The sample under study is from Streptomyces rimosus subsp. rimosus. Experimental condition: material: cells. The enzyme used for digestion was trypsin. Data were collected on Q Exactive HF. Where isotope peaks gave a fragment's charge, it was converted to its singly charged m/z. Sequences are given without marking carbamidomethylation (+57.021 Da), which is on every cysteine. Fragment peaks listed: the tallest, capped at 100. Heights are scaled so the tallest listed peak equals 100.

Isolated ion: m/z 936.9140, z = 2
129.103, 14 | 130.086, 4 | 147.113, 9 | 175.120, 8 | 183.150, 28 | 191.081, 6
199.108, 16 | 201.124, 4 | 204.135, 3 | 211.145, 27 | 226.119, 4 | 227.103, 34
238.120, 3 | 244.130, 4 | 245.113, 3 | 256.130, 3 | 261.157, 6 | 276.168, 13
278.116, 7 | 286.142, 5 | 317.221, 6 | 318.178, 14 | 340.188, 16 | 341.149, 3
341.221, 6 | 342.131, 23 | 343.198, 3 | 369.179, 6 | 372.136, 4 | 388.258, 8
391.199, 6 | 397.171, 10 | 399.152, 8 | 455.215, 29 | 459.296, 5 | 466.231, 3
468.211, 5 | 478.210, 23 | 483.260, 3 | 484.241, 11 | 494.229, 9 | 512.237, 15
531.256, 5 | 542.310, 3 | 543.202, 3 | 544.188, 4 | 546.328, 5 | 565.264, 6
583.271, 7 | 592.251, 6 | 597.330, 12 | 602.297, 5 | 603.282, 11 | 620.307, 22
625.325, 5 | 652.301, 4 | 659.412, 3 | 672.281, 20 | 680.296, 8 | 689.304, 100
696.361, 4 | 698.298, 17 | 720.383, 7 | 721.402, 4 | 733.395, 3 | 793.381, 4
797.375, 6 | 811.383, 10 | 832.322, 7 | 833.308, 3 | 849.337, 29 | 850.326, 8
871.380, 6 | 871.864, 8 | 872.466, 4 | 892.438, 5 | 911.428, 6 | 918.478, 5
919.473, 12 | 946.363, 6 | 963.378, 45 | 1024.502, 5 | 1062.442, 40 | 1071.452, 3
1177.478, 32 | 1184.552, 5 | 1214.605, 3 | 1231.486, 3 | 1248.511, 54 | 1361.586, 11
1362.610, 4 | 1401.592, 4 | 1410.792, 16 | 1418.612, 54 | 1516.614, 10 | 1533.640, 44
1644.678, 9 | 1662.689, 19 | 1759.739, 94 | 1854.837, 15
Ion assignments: 147.113 -> y1; 261.157 -> y2; 318.178 -> y3; 478.210 -> y4; 592.251 -> y5; 689.304 -> y6; 849.337 -> y7; 963.378 -> y8; 1062.442 -> y9; 1177.478 -> y10; 1248.511 -> y11; 1361.586 -> y12; 1418.612 -> y13; 1533.640 -> y14; 1662.689 -> y15; 1759.739 -> y16; 211.145 -> b2; 340.188 -> b3; 455.215 -> b4; 512.237 -> b5; 625.325 -> b6; 696.361 -> b7; 811.383 -> b8; 1024.502 -> b10; 129.103 -> y1-18; 130.086 -> y1-17; 244.130 -> y2-17; 672.281 -> y6-17; 832.322 -> y7-17; 946.363 -> y8-17; 1231.486 -> y11-17; 1401.592 -> y13-17; 1516.614 -> y14-17; 1644.678 -> y15-18; 871.380 -> y16-18^2; 871.864 -> y16-17^2; 494.229 -> b5-18; 793.381 -> b8-18; 892.438 -> b9-18; 183.150 -> a2; 484.241 -> a5; 597.330 -> a6; 199.108 -> PE-28 internal; 227.103 -> PE internal; 286.142 -> N[+0.9840]GL internal; 342.131 -> PEN[+0.9840] internal; 372.136 -> NCP internal; 399.152 -> PEN[+0.9840]G internal; 543.202 -> PNCGN internal; 583.271 -> PEN[+0.9840]GLA internal
Peptide call: LPEN[+0.9840]GLADVNCPNCGNK
Assignment confidence: high
Modified residues: deamidation on N4 | Monoisotopic mass: 1871.8142 Da | Precursor error: -0.4 ppm | Intensity explained: 75% | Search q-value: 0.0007 | Source protein: Glycine--tRNA ligase (glyQS, A0ABY3Z8X4) | Order not shown by the fragments: none